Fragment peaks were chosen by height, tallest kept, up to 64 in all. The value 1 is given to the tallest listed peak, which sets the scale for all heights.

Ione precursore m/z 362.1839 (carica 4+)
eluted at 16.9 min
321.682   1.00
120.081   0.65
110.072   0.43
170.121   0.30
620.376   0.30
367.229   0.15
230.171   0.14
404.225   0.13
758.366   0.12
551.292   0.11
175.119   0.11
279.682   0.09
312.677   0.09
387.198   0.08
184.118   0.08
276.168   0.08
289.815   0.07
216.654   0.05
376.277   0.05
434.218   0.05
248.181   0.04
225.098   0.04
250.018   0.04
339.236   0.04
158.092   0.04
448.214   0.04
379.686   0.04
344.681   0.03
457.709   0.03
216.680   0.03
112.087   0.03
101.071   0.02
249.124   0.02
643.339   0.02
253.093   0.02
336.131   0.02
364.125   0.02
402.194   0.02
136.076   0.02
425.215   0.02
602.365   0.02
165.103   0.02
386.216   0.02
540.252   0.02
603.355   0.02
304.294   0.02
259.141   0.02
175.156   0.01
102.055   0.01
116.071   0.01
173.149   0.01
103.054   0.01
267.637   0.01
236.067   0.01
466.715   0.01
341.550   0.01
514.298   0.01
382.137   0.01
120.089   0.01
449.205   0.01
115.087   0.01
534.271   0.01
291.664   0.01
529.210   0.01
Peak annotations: 175.119 = y1 +R, 276.168 = y2 +T, 404.225 = y3 +Q, 551.292 = y4 +F, 344.681 = y5++ +H, 402.194 = y6++ +N[Deamidated], 466.715 = y7++ +E, 540.252 = y8++ +F, 367.229 = b1 +[TMT6plex]-H, 184.118 = b1++, 514.298 = b2 +F, 643.339 = b3 +E, 758.366 = b4 +N[Deamidated], 379.686 = b4++, 448.214 = b5++ +H, 158.092 = y1-NH3, 259.141 = y2-NH3, 386.216 = y3-H2O, 387.198 = y3-NH3, 534.271 = y4-NH3, 267.637 = y4-NH3++, 457.709 = y7-H2O++, 339.236 = a1, 225.098 = internal N[Deamidated]H-CO, 253.093 = internal N[Deamidated]H, 364.125 = internal EN[Deamidated]H-H2O, 382.137 = internal EN[Deamidated]H, 101.071 = imm Q, 102.055 = imm E, 110.072 = imm H, 112.087 = imm R-NH3, 120.081 = imm F, 230.171 = intact tag
Best candidate: [TMT6plex]-HFEN[Deamidated]HFQTR 0.99
Modifications: a TMT 6/10/11-plex tag on the N-terminus and deamidation on N4; Formula: C62[13C]4H93N18[15N]O18; Calculated monoisotopic mass: 1444.7051 Da; Precursor mass error: +1.0 ppm; Explained intensity: 52%; Bond coverage: 8 of 8; Protein match: DnaJ homolog subfamily B member 9 (Dnajb9, P97554); Location: 136-144; Taxon: Rattus norvegicus; Observed mass: 1444.706 Da

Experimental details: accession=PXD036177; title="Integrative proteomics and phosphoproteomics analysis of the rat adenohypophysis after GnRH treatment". The biological source of the sample is Rattus norvegicus. Sample conditions: material: adenohypophysis; multiplexed conditions: negative control and GnRH (gonadorelin) treated. The digestion used trypsin. Fragmentation by HCD; spectra measured on Q Exactive HF.